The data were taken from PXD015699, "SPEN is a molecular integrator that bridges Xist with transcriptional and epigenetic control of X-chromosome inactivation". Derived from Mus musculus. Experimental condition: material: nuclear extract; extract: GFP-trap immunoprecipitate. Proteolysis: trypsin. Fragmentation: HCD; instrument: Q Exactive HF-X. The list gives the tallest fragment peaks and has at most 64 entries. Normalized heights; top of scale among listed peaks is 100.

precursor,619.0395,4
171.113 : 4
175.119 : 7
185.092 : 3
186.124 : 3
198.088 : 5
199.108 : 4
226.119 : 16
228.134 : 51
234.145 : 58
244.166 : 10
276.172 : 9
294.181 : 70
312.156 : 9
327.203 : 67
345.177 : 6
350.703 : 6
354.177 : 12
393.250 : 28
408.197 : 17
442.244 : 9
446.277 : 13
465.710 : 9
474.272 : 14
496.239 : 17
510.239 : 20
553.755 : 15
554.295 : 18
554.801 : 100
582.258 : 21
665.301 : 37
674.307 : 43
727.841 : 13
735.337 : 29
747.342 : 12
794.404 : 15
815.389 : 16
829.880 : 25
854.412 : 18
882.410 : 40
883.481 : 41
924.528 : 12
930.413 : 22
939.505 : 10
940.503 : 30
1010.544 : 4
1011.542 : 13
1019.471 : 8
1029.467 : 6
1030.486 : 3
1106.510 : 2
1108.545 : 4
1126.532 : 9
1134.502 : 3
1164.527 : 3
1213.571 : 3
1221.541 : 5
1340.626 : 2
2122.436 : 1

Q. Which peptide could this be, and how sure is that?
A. RTGYEQFHSGPSPVDHDSLESK (prob. 0.99)

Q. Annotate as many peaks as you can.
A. 234.15 y2 | 815.39 y7 | 408.20 y7++ | 930.41 y8 | 465.71 y8++ | 1126.53 y10 | 1213.57 y11 | 727.84 y14++ | 735.34 b6 | 882.41 b7 | 1019.47 b8 | 510.24 b8++ | 1106.51 b9 | 553.76 b9++ | 582.26 b10++ | 674.31 b12++ | 829.88 b15++ | 747.34 b20+++ | 345.18 y3-H2O | 665.30 b12-H2O++ | 854.41 a7 | 312.16 PVD internal | 496.24 PSPVD internal
Probably co-isolated: GAPAGPGTPGGGLAR [z=2] - 175.12 y1 | 226.12 b3 | 354.18 b5 | 939.51 y11 | 1010.54 y12